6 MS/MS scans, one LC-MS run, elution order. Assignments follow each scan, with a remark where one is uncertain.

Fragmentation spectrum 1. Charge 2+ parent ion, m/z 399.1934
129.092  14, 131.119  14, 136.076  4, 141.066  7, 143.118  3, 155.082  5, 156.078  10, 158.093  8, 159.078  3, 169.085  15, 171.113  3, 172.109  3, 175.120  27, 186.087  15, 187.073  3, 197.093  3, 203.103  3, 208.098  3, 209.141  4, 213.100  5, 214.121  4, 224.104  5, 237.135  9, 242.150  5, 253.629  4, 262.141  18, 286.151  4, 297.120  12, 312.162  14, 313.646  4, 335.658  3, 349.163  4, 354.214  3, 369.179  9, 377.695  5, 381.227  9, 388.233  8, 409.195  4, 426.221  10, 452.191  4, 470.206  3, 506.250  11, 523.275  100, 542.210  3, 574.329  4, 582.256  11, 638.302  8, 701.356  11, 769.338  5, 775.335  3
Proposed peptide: no peptide assigned
Neutral mass: 796.372 Da

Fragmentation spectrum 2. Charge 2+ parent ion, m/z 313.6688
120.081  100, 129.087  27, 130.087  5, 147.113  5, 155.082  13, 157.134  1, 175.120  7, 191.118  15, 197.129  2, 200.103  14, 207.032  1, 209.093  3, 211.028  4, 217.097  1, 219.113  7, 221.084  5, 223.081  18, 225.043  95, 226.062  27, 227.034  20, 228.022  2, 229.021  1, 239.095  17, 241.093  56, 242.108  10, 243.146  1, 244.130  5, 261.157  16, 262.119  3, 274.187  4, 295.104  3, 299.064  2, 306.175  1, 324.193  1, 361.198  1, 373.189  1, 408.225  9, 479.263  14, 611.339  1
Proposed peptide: not identified
Neutral mass: 625.323 Da

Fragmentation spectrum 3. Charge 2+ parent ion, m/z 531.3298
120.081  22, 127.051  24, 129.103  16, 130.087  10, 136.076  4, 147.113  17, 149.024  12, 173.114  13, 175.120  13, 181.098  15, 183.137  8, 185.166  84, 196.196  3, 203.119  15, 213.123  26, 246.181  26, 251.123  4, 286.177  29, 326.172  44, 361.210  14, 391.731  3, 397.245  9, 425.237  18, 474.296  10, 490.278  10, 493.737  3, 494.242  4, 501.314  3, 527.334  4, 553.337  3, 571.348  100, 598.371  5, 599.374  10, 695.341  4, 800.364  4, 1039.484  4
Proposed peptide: no reliable match
Neutral mass: 1060.645 Da

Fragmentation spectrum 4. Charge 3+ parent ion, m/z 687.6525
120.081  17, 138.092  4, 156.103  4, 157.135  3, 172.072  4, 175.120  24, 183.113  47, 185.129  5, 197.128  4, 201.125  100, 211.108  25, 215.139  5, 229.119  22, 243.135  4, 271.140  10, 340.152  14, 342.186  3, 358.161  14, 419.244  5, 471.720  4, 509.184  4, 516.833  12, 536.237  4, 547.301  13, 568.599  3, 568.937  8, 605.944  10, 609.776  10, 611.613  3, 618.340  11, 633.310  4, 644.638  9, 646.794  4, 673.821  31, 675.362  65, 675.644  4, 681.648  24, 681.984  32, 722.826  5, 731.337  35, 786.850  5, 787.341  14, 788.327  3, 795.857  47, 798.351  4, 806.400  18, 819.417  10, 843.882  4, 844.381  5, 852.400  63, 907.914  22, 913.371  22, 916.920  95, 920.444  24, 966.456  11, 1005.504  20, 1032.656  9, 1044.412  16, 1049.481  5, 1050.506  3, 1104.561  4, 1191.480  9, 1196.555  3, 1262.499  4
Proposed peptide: not identified
Neutral mass: 2059.936 Da

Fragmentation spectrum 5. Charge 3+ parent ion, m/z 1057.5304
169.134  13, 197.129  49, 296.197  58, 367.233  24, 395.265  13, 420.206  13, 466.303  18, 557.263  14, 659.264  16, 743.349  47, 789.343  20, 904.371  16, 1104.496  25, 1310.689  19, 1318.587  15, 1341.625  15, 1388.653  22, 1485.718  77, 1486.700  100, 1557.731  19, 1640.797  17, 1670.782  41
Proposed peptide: unidentified
Neutral mass: 3169.569 Da

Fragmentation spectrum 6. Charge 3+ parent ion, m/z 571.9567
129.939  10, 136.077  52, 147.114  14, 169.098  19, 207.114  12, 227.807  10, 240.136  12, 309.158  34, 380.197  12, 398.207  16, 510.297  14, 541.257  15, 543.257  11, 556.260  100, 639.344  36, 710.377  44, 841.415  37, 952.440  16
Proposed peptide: no reliable match
Neutral mass: 1712.848 Da

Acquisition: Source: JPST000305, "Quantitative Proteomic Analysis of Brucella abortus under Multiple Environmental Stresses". Organism of origin: Brucella abortus. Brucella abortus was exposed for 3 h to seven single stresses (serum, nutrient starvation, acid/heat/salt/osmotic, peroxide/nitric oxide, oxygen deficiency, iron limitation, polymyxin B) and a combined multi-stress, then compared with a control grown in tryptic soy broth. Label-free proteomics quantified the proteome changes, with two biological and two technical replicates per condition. The sample: strain: 104-M; material: cells. The protease used was trypsin. MS/MS acquired on Q Exactive.